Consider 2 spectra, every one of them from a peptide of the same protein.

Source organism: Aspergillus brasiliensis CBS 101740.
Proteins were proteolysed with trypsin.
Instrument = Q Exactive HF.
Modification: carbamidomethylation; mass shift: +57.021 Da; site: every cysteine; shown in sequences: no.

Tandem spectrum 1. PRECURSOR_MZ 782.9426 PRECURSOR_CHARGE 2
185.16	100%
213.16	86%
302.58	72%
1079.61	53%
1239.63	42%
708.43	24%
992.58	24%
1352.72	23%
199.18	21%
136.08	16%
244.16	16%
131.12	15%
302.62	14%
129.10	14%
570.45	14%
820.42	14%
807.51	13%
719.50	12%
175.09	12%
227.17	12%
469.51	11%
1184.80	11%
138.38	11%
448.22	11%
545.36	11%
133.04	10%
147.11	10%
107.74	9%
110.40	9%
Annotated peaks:
m/z 129.10: y1-H2O
m/z 133.04: imm(C(cam))
m/z 136.08: imm(Y)
m/z 147.11: y1
m/z 185.16: a2
m/z 199.18: int. IL-CO
m/z 213.16: b2
m/z 227.17: int. IL
m/z 545.36: y5
m/z 708.43: y6
m/z 807.51: y7
m/z 992.58: y9
m/z 1079.61: y10
m/z 1239.63: y11
m/z 1352.72: y12
Best hit: VILCSGQVYTALLK
Estimated confidence: 99%
Could also be: n/a

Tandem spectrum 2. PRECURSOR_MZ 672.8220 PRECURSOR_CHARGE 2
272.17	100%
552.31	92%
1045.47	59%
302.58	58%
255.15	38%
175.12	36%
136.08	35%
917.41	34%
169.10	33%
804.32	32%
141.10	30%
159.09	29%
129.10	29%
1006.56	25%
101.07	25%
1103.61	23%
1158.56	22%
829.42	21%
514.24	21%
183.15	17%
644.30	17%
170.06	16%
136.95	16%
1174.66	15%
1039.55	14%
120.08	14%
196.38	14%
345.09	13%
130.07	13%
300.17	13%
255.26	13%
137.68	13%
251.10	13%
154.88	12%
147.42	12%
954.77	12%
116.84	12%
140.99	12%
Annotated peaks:
m/z 101.07: imm(Q)
m/z 159.09: imm(W)
m/z 175.12: y1
m/z 255.15: y2-NH3
m/z 272.17: y2
m/z 300.17: b2
m/z 514.24: y8-H2O^2
m/z 644.30: y5
m/z 804.32: y6
m/z 917.41: y7
m/z 1045.47: y8
m/z 1158.56: y9
Best hit: WLQLCNEEPR
Estimated confidence: 99%
Could also be: n/a

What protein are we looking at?
2-oxoglutarate dehydrogenase, mitochondrial (ASPBRDRAFT_43970, A0A1L9UH99).

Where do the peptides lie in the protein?
WLQLCNEEPR (823-832), VILCSGQVYTALLK (925-938).

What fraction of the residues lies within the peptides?
24 of the 1053 residues, or 2%.